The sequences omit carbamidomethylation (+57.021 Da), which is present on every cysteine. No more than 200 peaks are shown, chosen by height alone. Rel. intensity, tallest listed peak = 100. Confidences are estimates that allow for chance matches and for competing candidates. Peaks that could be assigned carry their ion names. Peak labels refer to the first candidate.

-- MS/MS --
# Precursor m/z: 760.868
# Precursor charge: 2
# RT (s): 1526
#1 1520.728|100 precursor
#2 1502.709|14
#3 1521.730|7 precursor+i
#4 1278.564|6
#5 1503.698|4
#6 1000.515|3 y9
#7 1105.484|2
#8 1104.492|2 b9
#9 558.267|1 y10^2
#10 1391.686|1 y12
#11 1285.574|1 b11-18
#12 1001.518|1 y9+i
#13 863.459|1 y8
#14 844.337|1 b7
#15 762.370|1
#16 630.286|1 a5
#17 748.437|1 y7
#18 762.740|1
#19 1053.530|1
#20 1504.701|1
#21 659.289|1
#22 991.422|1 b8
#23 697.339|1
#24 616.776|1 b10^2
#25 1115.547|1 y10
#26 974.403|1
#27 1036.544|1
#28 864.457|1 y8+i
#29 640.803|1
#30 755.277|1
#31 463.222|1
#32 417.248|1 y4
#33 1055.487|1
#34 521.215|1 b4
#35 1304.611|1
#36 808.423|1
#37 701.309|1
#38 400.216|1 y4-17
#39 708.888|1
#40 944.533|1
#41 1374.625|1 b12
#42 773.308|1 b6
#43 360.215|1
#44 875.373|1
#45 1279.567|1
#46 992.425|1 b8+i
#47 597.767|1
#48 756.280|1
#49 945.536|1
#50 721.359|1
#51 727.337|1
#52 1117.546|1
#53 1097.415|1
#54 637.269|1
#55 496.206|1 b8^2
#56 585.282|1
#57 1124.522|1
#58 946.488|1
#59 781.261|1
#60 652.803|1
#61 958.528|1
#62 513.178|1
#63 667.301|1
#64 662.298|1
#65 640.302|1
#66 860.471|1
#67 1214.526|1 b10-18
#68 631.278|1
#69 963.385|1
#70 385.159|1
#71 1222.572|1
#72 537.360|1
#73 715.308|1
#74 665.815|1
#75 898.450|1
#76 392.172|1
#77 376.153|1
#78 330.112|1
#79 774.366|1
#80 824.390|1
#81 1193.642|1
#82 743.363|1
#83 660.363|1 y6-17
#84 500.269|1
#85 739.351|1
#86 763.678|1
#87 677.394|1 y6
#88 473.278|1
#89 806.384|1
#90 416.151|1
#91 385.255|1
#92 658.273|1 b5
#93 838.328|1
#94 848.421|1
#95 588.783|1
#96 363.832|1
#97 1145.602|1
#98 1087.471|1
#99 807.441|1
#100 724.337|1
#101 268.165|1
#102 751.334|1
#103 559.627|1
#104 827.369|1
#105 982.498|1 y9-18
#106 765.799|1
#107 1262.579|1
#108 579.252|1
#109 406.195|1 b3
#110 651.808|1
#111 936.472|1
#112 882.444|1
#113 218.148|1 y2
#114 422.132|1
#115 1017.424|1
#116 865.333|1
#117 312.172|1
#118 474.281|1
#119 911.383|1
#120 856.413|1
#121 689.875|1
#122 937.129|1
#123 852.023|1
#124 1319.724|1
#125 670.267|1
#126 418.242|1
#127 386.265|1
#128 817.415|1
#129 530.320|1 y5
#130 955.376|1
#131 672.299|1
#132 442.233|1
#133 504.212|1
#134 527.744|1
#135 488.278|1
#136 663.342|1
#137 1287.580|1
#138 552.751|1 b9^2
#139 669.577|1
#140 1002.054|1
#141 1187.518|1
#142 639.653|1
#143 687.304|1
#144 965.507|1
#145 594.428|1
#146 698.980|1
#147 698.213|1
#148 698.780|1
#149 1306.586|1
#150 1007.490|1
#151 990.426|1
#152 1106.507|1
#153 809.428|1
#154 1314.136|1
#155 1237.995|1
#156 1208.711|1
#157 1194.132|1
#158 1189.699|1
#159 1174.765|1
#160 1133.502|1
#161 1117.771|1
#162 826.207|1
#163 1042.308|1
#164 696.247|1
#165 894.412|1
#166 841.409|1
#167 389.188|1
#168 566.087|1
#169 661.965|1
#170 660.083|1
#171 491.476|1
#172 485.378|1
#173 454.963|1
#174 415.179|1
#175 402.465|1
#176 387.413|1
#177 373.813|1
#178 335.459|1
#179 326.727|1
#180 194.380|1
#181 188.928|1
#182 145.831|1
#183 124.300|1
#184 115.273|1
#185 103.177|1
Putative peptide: ELYDHDAFLQAAK (90%)
PTMs: none | Monoisotopic mass: 1519.7307 Da | Protein's organism: Periconia digitata | Order not fixed by the main ion series: L2-Y3

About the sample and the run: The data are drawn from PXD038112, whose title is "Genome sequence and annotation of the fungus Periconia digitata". Sample from Periconia digitata. Cleaved with trypsin. The measurements were made on timsTOF Pro.